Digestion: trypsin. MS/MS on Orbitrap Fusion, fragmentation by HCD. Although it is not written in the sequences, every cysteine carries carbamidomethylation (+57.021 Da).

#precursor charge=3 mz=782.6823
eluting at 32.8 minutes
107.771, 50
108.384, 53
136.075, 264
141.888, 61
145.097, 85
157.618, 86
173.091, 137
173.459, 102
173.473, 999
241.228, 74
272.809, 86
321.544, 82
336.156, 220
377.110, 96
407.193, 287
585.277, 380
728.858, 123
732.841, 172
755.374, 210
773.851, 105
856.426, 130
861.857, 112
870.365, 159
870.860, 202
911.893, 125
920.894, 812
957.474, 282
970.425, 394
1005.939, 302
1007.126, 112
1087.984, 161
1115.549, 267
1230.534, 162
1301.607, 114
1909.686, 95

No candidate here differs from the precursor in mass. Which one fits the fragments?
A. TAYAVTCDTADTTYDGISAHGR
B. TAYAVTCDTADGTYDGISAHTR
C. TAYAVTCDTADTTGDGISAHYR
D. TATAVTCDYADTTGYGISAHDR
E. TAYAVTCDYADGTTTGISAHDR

TAYAVTCDYADGTTTGISAHDR, candidate E. Compare the matched b and y ions: 8 for A, 9 for B, 8 for C, 3 for D and 14 for E.

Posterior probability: 99%
Fragment assignments: Y immonium = 136.075 | a2 = 145.097 | b2 = 173.091 | b3 = 336.156 | internal-TCD = 377.110 | b4 = 407.193 | y5 = 585.277 | y14++ = 732.841 | y7 = 755.374 | y8 = 856.426 | y16-NH3++ = 861.857 | y16++ = 870.365 | y16++ 13C = 870.860 | y17-H2O++ = 911.893 | y17++ = 920.894 | y9 = 957.474 | y18++ = 970.425 | y19++ = 1005.939 | y11 = 1115.549 | y13 = 1301.607